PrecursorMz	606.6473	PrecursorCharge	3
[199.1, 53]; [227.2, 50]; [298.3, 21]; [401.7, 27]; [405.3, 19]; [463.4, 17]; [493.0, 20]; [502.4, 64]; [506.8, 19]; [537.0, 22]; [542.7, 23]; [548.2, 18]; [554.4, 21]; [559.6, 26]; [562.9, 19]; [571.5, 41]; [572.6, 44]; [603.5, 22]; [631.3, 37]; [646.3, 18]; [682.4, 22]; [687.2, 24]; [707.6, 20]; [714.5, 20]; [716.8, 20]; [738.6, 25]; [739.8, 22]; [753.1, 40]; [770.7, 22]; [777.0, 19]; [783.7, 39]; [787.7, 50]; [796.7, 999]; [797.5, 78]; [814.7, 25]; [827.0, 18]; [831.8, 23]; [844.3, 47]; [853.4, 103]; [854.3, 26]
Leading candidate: ILSSDDYGK(+8.01)DLTSVMR(+10.01)
ID confidence: near certain, 99%
Close rivals: -
Modified residues: a heavy SILAC label on K9 and a heavy SILAC label on R16
Formula: C64[13C]12H126N14[15N]6O28S
Precursor error: +11.3 ppm
Intensity explained: 59%
Organism: Mus musculus
Neutral mass: 1816.920 Da
Ions assigned:
[199.1, 53] (?); [227.2, 50] (b2); [298.3, 21] (y2-18); [401.7, 27] (?); [405.3, 19] (?); [463.4, 17] (?); [493.0, 20] (?); [502.4, 64] (y4); [506.8, 19] (?); [537.0, 22] (?); [542.7, 23] (?); [548.2, 18] (?); [554.4, 21] (?); [559.6, 26] (?); [562.9, 19] (?); [571.5, 41] (?); [572.6, 44] (?); [603.5, 22] (y5); [631.3, 37] (?); [646.3, 18] (?); [682.4, 22] (?); [687.2, 24] (?); [707.6, 20] (?); [714.5, 20] (?); [716.8, 20] (?); [738.6, 25] (?); [739.8, 22] (?); [753.1, 40] (y13^2); [770.7, 22] (?); [777.0, 19] (?); [783.7, 39] (?); [787.7, 50] (?); [796.7, 999] (y14^2); [797.5, 78] (?); [814.7, 25] (?); [827.0, 18] (?); [831.8, 23] (?); [844.3, 47] (?); [853.4, 103] (y15^2); [854.3, 26] (?)

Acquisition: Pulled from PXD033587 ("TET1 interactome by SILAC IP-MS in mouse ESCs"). The sample under study is from Mus musculus. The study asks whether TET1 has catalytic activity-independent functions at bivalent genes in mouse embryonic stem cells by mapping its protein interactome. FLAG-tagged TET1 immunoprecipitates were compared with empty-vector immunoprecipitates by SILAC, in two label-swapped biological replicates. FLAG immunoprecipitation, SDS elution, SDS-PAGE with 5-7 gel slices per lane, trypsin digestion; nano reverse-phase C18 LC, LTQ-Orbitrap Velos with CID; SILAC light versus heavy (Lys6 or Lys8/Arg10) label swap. Experimental condition: material: embryonic stem cells; silac mix: empty vector IP (light) vs Tet1 FLAG IP (heavy). Peptides were produced with trypsin as the protease. Tandem mass spectra were obtained on LTQ Orbitrap Velos by means of CID fragmentation. Fragment m/z values are accurate only to about 0.5.